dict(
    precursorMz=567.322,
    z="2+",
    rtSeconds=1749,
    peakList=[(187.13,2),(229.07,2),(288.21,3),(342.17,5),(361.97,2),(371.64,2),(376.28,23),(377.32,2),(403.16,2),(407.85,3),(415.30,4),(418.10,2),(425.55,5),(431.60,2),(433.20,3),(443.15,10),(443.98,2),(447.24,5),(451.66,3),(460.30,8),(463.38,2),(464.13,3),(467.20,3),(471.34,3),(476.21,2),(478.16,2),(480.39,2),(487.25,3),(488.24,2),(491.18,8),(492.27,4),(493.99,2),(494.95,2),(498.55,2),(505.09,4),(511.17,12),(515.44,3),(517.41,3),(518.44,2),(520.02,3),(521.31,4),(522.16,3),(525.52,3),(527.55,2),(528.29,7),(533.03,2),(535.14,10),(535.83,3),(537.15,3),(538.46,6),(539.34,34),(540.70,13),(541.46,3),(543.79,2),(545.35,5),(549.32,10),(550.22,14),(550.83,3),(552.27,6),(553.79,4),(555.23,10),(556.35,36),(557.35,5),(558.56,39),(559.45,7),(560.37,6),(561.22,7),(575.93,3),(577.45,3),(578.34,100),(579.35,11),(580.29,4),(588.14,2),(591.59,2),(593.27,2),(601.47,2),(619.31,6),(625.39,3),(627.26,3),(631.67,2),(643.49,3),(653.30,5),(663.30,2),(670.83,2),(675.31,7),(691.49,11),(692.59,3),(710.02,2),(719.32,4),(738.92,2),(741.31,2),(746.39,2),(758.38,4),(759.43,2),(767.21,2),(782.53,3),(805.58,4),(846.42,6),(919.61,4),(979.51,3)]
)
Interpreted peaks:
- 187.13: a(2)
- 376.28: y(1)
- 377.32: y(1) 13C
- 443.15: b(4)
- 443.98: b(4) 13C
- 460.30: y(6)^2
- 491.18: y(2)
- 492.27: y(2) 13C
- 511.17: y(7)^2
- 539.34: b(5)-17
- 556.35: b(5)
- 557.35: b(5) 13C
- 558.56: p-18^2
- 578.34: y(3)
- 579.35: y(3) 13C
- 625.39: b(6)-18
- 643.49: b(6)
- 691.49: y(4)
- 692.59: y(4) 13C
- 741.31: b(7)-17
- 758.38: b(7)
- 759.43: b(7) 13C
- 919.61: y(6)
Putative peptide: LTNNISDK[TMT6plex] 0.99
Chemical formula: C45[13C]4H85N12[15N]O17 | Share of listed intensity explained: 53% | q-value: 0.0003 | Neutral mass: 1132.629 Da | Order taken from the database: none

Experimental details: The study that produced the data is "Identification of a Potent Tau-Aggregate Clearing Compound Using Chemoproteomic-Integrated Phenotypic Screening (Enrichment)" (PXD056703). Source organism: Homo sapiens. Conditions of this sample: strain: SH-SY5Y; material: cell lysate; extract: streptavidin enrichment of probe-labelled proteins. Enzymatic digestion was performed using trypsin. Fragmentation by CID; spectra measured on Orbitrap Fusion Lumos. Fragment tolerance: 0.5 m/z.